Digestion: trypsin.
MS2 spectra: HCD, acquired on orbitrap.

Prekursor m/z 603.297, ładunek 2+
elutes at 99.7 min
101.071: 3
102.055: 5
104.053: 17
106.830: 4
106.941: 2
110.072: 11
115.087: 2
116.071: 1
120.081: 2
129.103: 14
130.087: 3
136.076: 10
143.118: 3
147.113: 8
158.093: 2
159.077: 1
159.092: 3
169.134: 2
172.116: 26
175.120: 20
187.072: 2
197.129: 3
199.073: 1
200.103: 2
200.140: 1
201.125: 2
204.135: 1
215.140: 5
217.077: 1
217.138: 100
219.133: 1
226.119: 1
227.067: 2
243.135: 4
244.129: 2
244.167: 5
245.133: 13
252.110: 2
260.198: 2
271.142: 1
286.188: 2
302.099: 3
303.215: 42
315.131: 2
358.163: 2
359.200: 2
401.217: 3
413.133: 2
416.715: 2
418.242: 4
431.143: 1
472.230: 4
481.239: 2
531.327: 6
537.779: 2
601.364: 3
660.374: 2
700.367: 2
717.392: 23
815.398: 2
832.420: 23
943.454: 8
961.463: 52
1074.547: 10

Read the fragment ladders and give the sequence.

Precursor record: m/z 603.297 | charge 2+ | neutral mass 1204.579 Da.

y fragments, read from the C-terminus, starting with one water and one proton (19.018):
y1 175.120: +156.102 = R
y2 303.215: +128.095 = K
y3 418.242: +115.027 = D
y4 531.327: +113.085 = L/I
y5 660.374: +129.047 = E
y6 717.392: +57.018 = G
y7 832.420: +115.028 = D
y8 961.463: +129.043 = E
y9 1074.547: +113.084 = L/I
Difference between MH+ and the last y ion: 131.04 = M

Peptide matched to the spectrum: MIEDGELDKR, computed mass 1204.576 Da. The masses do not tell L from I, so that choice is not read from the ladders.

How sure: 99%
Ion assignments: imm(E) at 102.055, imm(M) at 104.053, y1-NH3+ at 158.093, internal GE-CO at 159.077, y1+ at 175.120, internal GE at 187.072, internal IE-CO at 215.140, a2+ at 217.138, internal IE at 243.135, internal DK at 244.129, b2+ at 245.133, y2-NH3+ at 286.188, internal EDG at 302.099, y2+ at 303.215, internal IED at 358.163, y6++ at 359.200, y3-NH3+ at 401.217, y7++ at 416.715, y3+ at 418.242, internal EDGE at 431.143, y8-H2O++ at 472.230, y8++ at 481.239, y4+ at 531.327, y9++ at 537.779, y5+ at 660.374, y6-NH3+ at 700.367, y6+ at 717.392, y7-NH3+ at 815.398, y7+ at 832.420, y8-H2O+ at 943.454, y8+ at 961.463, y9+ at 1074.547